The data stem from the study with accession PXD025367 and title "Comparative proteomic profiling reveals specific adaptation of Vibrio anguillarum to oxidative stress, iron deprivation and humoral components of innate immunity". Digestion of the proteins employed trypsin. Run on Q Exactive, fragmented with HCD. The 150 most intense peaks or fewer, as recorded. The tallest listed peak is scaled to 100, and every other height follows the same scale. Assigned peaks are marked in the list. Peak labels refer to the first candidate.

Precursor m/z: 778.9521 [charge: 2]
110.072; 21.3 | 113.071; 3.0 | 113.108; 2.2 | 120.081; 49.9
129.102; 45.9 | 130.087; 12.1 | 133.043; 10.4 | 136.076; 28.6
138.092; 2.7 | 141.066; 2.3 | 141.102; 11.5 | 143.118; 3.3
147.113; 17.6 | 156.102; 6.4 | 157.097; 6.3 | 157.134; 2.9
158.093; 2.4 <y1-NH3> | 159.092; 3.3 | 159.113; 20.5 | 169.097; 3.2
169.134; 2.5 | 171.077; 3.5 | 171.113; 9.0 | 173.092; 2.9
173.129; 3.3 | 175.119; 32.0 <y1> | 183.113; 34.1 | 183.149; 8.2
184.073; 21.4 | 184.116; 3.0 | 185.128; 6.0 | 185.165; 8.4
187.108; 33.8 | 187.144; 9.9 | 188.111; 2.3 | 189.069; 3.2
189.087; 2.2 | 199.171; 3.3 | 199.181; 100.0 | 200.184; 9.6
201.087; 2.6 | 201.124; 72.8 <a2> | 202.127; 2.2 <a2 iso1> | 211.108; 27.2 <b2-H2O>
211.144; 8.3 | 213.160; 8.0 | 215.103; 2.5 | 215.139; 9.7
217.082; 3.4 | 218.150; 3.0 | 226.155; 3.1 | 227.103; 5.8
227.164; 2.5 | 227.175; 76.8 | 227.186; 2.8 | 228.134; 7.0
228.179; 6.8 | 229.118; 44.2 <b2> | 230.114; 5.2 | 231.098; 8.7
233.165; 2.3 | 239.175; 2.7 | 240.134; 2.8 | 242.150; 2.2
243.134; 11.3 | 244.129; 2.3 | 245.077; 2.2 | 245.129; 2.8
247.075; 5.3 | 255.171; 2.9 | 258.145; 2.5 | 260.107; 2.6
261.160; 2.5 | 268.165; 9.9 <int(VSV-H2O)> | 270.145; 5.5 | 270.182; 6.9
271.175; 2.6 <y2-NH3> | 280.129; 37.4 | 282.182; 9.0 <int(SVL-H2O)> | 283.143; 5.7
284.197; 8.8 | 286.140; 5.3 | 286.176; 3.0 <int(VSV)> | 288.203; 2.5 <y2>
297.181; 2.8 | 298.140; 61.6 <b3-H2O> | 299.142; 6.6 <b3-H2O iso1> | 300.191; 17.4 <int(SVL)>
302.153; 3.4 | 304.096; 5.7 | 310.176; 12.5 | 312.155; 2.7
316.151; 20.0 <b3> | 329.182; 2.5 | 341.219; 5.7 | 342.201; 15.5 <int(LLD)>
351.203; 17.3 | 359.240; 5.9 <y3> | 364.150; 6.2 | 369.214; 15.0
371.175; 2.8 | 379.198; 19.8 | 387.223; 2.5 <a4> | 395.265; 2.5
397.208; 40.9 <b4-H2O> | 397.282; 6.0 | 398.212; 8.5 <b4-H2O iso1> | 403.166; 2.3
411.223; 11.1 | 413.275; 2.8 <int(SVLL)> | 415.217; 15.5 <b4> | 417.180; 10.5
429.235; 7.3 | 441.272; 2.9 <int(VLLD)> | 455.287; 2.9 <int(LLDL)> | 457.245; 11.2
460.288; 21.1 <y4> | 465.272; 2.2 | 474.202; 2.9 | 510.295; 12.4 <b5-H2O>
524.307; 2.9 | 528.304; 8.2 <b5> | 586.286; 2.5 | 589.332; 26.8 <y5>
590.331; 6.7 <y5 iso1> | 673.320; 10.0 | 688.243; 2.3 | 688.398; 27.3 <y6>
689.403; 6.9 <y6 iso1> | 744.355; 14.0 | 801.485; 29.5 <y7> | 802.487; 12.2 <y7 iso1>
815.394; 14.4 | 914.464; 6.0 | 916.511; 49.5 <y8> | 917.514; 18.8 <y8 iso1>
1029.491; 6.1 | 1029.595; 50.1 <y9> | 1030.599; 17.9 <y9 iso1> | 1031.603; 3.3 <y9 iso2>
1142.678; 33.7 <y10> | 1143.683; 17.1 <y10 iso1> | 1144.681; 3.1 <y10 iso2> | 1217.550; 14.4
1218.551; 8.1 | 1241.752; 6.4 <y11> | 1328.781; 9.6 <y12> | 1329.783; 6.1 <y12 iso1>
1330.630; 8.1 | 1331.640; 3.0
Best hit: EVSVLLDLVETALR
P(correct): 99%
Elemental formula: C69H121N17O23
Monoisotopic mass: 1555.8821 Da
Mass error: +4.8 ppm
Matched intensity: 43%
Cleavages seen: 12 of 13
Order not shown by the fragments: E1-V2
Probably co-isolated: IIIGMDVAASEFYK [z=2] - y1 147.113, b2 227.175, y2 310.176, b4 397.282, y3 457.245, y4 586.286, y5 673.320, y6 744.355, y7 815.394, y8 914.464, y9 1029.491, y11 1217.550, y12 1330.630